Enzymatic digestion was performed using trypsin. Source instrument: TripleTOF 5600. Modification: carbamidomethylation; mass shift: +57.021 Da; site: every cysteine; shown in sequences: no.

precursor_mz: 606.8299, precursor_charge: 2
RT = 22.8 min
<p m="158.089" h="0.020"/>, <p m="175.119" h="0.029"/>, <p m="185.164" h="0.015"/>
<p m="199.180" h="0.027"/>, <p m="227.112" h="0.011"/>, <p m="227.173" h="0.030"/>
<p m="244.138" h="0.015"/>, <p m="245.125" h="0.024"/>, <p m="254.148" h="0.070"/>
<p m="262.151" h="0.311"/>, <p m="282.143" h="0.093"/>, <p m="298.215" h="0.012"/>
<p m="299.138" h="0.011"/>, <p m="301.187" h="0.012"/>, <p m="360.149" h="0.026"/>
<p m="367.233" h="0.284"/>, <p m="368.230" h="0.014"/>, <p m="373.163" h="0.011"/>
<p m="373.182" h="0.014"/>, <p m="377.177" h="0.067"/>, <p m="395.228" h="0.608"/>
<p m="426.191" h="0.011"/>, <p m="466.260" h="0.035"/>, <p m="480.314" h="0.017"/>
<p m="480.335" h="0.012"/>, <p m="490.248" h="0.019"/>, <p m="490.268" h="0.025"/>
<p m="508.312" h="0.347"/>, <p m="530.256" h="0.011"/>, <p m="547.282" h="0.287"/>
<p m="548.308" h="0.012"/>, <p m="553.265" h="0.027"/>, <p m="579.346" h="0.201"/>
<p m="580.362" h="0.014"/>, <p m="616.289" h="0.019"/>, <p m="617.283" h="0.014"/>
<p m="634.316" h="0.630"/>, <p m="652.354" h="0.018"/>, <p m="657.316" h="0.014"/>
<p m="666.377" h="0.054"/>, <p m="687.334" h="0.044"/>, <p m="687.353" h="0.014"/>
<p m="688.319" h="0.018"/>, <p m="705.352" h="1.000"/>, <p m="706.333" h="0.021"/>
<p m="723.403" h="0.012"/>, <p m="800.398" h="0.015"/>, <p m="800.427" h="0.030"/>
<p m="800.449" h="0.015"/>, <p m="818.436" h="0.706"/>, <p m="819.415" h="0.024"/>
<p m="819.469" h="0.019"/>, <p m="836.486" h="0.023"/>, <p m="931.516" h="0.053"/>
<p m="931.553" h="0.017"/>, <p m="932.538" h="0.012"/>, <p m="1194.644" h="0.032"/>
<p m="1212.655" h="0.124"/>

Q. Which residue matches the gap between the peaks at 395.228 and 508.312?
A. The gap amounts to 113.084; the matching residue is leucine or isoleucine (L/I) at residue mass 113.084.

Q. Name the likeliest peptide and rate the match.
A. (-17.03)-QAVILASGLDSR (almost certain)

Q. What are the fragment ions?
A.
  175.119 y1
  262.151 y2
  377.177 y3
  490.268 y4
  547.282 y5
  634.316 y6
  705.352 y7
  818.436 y8
  931.516 y9
  466.260 y9^2
  282.143 b3
  395.228 b4
  508.312 b5
  579.346 b6
  666.377 b7
  723.403 b8
  836.486 b9
  158.089 y1-NH3
  244.138 y2-H2O
  245.125 y2-NH3
  360.149 y3-NH3
  530.256 y5-NH3
  617.283 y6-NH3
  687.334 y7-H2O
  688.319 y7-NH3
  800.427 y8-H2O
  819.469 b9-NH3
  254.148 a3
  367.233 a4
  480.314 a5
  1212.655 prec
  199.180 internal IL-CO
  227.173 internal IL
  298.215 internal ILA

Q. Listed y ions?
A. y1, y2, y3, y4, y5, y6, y7, y8 and y9.

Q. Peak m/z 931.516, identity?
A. Ion: y9. m/z: 931.516. Corresponds to the last 9 residues (ILASGLDSR), charge 1+.

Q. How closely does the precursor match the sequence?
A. The computed m/z is 606.8328; the error is therefore -4.7 ppm.

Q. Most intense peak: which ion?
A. m/z 705.352: y7, the last 7 residues (ASGLDSR), charge 1+.